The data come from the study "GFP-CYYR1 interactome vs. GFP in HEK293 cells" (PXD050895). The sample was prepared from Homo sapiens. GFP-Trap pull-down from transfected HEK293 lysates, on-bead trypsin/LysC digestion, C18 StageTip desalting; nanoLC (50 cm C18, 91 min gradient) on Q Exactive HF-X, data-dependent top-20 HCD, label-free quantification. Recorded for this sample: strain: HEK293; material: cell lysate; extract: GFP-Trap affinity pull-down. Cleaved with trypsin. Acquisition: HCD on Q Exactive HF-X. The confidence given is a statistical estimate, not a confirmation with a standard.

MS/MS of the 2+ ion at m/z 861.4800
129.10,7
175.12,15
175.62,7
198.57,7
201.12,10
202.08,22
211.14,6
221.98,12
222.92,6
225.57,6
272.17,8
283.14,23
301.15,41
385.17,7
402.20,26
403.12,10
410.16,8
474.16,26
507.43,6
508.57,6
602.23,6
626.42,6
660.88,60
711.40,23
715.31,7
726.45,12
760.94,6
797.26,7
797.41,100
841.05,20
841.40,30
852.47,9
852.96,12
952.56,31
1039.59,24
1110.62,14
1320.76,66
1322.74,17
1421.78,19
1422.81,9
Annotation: 175.12 -> y1; 201.12 -> int. VT; 202.08 -> b2; 211.14 -> int. PL; 272.17 -> y2; 283.14 -> b3-H2O; 301.15 -> b3; 385.17 -> b4-NH3; 402.20 -> b4; 660.88 -> y12^2+; 711.40 -> y13^2+; 726.45 -> y6; 760.94 -> y14^2+; 852.47 -> precursor-H2O^2+; 852.96 -> precursor-NH3^2+; 952.56 -> y8; 1039.59 -> y9; 1110.62 -> y10; 1320.76 -> y12
Best candidate: NSVTPLASPEPTKKPR 0.99
PTMs: none; Molecular formula: C75H128N22O24; Calculated monoisotopic mass: 1720.9472 Da; Share of listed intensity explained: 56%; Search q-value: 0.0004; Protein's organism: Homo sapiens; Measured neutral mass: 1720.945 Da; Order not fixed by the main ion series: N1-S2, P5-L6, P9-E10, P11-K14